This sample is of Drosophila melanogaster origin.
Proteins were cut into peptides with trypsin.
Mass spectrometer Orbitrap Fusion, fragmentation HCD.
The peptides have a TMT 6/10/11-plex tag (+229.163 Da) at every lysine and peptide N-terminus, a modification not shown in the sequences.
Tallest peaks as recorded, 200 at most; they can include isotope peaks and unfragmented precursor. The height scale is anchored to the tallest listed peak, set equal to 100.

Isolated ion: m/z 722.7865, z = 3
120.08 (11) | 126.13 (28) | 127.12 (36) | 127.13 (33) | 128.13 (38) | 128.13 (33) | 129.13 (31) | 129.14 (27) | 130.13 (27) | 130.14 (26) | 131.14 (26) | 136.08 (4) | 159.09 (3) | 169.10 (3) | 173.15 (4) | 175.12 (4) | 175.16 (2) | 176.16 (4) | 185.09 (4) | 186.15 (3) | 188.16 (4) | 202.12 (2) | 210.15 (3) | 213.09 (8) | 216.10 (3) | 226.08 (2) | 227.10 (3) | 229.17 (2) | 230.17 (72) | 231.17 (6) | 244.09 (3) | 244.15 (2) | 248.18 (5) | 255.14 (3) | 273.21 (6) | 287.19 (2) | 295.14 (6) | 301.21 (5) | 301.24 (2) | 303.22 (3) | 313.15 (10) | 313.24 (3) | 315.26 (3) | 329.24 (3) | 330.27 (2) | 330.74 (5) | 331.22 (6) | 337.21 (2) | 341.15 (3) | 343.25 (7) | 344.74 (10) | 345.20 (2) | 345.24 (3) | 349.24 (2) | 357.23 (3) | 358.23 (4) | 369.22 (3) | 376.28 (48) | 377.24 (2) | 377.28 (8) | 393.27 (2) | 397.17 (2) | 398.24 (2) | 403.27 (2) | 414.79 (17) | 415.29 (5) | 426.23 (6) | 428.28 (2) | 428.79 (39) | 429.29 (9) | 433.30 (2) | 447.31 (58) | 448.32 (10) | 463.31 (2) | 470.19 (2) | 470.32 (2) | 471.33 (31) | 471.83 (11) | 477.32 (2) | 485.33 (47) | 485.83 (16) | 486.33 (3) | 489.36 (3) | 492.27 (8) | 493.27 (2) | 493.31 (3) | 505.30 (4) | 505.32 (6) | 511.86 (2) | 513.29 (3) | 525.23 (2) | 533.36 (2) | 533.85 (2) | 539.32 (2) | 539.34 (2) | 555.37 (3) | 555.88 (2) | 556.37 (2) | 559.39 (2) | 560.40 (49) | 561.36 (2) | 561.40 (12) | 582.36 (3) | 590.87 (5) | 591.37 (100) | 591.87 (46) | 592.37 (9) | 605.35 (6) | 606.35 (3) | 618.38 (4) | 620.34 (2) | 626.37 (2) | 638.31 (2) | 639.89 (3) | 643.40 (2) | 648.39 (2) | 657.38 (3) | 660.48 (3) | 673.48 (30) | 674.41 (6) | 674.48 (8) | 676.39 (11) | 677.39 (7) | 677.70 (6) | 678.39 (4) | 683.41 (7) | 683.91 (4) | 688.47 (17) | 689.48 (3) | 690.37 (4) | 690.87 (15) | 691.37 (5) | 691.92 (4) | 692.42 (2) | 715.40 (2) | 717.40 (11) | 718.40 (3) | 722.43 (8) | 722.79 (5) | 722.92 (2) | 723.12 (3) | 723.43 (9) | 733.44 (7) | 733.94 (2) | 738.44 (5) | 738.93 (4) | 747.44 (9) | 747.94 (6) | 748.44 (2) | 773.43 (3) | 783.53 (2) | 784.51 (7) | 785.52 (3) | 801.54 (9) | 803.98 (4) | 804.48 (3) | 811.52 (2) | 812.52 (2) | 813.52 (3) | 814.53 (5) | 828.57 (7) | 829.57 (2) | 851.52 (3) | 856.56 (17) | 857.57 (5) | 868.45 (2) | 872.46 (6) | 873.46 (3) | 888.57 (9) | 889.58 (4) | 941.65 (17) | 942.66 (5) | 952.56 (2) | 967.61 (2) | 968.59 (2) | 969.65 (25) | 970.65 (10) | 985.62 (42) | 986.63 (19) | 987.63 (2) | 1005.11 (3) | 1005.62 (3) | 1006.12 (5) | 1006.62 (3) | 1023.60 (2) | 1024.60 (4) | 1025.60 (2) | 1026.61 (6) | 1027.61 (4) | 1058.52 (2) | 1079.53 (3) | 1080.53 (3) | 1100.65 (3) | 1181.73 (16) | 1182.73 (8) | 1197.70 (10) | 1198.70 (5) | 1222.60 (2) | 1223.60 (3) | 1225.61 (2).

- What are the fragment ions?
  126.13 = reporter, 127.12 = reporter, 127.13 = reporter, 128.13 = reporter, 128.13 = reporter, 129.13 = reporter, 129.14 = reporter, 130.13 = reporter, 130.14 = reporter, 131.14 = reporter, 169.10 = internal PA, 185.09 = internal PS, 213.09 = internal PD, 216.10 = internal SQ, 230.17 = whole tag, 231.17 = whole tag iso1, 295.14 = internal PSQ-H2O, 303.22 = a1, 313.15 = internal PSQ, 331.22 = b1, 344.74 = b2^2+, 345.24 = b2^2+ iso1, 376.28 = y1, 377.28 = y1 iso1, 393.27 = b3^2+, 397.17 = internal PDPS, 426.23 = internal PSQL, 428.79 = b4^2+, 429.29 = b4^2+ iso1, 447.31 = y2, 448.32 = y2 iso1, 485.33 = b5^2+, 485.83 = b5^2+ iso1, 486.33 = b5^2+ iso2, 493.31 = y7^2+, 525.23 = internal PDPSQ, 539.32 = internal PSQLL, 560.40 = y3, 561.40 = y3 iso1, 582.36 = b7-H2O^2+, 591.37 = b7^2+, 591.87 = b7^2+ iso1, 592.37 = b7^2+ iso2, 638.31 = internal PDPSQL, 639.89 = b8^2+, 660.48 = a2, 673.48 = y4, 674.41 = b9-H2O^2+, 674.48 = y4 iso1, 683.41 = b9^2+, 683.91 = b9^2+ iso1, 688.47 = b2, 689.48 = b2 iso1, 722.79 = precursor^3+, 723.12 = precursor^3+ iso1, 738.44 = b10-H2O^2+, 738.93 = b10-H2O^2+ iso1, 747.44 = b10^2+, 747.94 = b10^2+ iso1, 748.44 = b10^2+ iso2, 784.51 = y5-NH3, 785.52 = b3, 801.54 = y5, 803.98 = b11^2+, 804.48 = b11^2+ iso1, 828.57 = a4, 829.57 = a4 iso1, 851.52 = b12-H2O^2+, 856.56 = b4, 857.57 = b4 iso1, 888.57 = y6, 889.58 = y6 iso1, 941.65 = a5, 942.66 = a5 iso1, 967.61 = y7-H2O, 968.59 = y7-NH3, 969.65 = b5, 970.65 = b5 iso1, 985.62 = y7, 986.63 = y7 iso1, 987.63 = y7 iso2, 1100.65 = y8, 1181.73 = b7, 1182.73 = b7 iso1, 1197.70 = y9, 1198.70 = y9 iso1

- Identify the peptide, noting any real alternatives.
  TKPALPDPSQLLAK (prob. 99%)

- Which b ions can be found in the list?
  b1, b2, b3, b4, b5, b7, b8, b9, b10 and b11.